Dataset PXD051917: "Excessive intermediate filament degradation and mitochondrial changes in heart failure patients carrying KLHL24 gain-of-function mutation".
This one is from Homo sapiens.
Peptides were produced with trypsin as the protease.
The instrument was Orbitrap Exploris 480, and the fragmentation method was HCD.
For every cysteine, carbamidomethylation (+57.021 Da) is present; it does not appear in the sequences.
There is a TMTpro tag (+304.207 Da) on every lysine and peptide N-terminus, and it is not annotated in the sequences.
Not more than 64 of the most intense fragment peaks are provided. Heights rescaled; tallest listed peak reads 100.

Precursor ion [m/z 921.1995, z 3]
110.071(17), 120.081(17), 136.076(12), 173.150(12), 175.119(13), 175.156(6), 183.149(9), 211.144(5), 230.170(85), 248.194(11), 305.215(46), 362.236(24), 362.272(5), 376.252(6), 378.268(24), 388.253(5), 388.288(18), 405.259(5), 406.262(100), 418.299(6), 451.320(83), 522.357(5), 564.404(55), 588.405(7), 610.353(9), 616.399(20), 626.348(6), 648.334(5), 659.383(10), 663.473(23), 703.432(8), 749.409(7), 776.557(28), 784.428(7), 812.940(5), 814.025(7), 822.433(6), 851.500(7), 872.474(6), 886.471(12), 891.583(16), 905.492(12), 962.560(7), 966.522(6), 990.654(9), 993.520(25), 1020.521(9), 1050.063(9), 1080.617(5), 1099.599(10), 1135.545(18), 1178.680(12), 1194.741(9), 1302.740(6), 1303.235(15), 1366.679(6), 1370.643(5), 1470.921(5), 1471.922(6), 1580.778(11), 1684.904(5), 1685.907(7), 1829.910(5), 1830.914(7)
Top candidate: TPISSDDDKGFVDLVIK (0.99)
Modified residues: only the fixed ones
Molecular formula: C106[13C]21H208N22[15N]6O38
Monoisotopic mass: 2760.5731 Da
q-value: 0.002
Protein match: NADH-cytochrome b5 reductase 3 (CYB5R3, P00387)
Protein positions: 95-111
Observed mass: 2760.577 Da
Peak assignments:
110.071(17) <?>, 120.081(17) <immonium F>, 136.076(12) <?>, 173.150(12) <?>, 175.119(13) <?>, 175.156(6) <?>, 183.149(9) <int PI-CO>, 211.144(5) <int PI>, 230.170(85) <?>, 248.194(11) <?>, 305.215(46) <tag ion>, 362.236(24) <?>, 362.272(5) <?>, 376.252(6) <?>, 378.268(24) <a1>, 388.253(5) <?>, 388.288(18) <?>, 405.259(5) <?>, 406.262(100) <b1>, 418.299(6) <?>, 451.320(83) <y1>, 522.357(5) <?>, 564.404(55) <y2>, 588.405(7) <a3>, 610.353(9) <?>, 616.399(20) <b3>, 626.348(6) <?>, 648.334(5) <?>, 659.383(10) <?>, 663.473(23) <y3>, 703.432(8) <b4>, 749.409(7) <?>, 776.557(28) <y4>, 784.428(7) <b9++>, 812.940(5) <b10++>, 814.025(7) <y9++>, 822.433(6) <?>, 851.500(7) <?>, 872.474(6) <?>, 886.471(12) <b11++>, 891.583(16) <y5>, 905.492(12) <b6>, 962.560(7) <?>, 966.522(6) <?>, 990.654(9) <y6>, 993.520(25) <b13++>, 1020.521(9) <b7>, 1050.063(9) <b14++>, 1080.617(5) <?>, 1099.599(10) <b15++>, 1135.545(18) <b8>, 1178.680(12) <?>, 1194.741(9) <y8>, 1302.740(6) <?>, 1303.235(15) <?>, 1366.679(6) <?>, 1370.643(5) <?>, 1470.921(5) <?>, 1471.922(6) <?>, 1580.778(11) <?>, 1684.904(5) <?>, 1685.907(7) <?>, 1829.910(5) <?>, 1830.914(7) <?>